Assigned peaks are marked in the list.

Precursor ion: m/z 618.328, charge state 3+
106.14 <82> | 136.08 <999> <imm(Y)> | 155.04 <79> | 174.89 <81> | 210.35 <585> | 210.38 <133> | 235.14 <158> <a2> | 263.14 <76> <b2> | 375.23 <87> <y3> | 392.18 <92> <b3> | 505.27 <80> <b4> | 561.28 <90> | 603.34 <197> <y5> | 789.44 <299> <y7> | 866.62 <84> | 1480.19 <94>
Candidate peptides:
- YVELPDAYISVVESLR (prob. 90%)
Mods: none
Chemical formula: C85H133N19O27
Calculated monoisotopic mass: 1851.9618 Da
Share of listed intensity explained: 62%
Source protein: CTP synthase (pyrG, P13242)
Position in protein: 299-314
Taxon: Bacillus subtilis

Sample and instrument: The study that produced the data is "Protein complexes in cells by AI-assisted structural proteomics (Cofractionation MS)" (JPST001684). This sample is of Bacillus subtilis subsp. subtilis str. 168 origin. Conditions of this sample: strain: 168. Proteins were proteolysed with trypsin. Measured on Q Exactive.